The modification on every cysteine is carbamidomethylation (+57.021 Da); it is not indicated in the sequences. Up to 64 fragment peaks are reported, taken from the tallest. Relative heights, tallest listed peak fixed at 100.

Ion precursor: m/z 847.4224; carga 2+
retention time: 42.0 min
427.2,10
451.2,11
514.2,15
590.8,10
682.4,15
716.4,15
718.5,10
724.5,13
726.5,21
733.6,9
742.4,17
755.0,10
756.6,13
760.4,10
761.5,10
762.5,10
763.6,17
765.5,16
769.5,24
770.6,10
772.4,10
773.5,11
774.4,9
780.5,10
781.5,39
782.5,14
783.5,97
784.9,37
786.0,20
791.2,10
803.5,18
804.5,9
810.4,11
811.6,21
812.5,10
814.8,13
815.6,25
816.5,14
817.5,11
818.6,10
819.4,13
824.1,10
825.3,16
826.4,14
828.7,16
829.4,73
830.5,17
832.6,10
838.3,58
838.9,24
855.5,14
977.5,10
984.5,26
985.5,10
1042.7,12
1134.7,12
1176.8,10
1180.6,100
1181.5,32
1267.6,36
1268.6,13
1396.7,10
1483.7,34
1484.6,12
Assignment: PLSESPVEEFQYIR
Reliability: firm
Alternative assignments: none
Mods: none
Error: -3.3 ppm
Matched intensity: 35%
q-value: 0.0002
Marked peaks:
- y9, 1180.6
- prec-H2O²⁺, 838.3
- y10, 1267.6
- y12, 1483.7
- y9 isotope, 1181.5
- y7, 984.5
- y5, 726.5
- y12²⁺, 742.4
- a7, 682.4
- b5, 514.2
- y6, 855.5
- y10 isotope, 1268.6
- y12 isotope, 1484.6
- y3, 451.2
- y11, 1396.7
- y9²⁺, 590.8
- y7 isotope, 985.5
- b4, 427.2

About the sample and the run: The sample: run type: standard; material: synthetic tryptic peptide pool. Acquired on Orbitrap Fusion ETD with CID. Low-resolution MS/MS; allow 0.5 m/z on fragment masses. Sample: chemically synthesised peptides.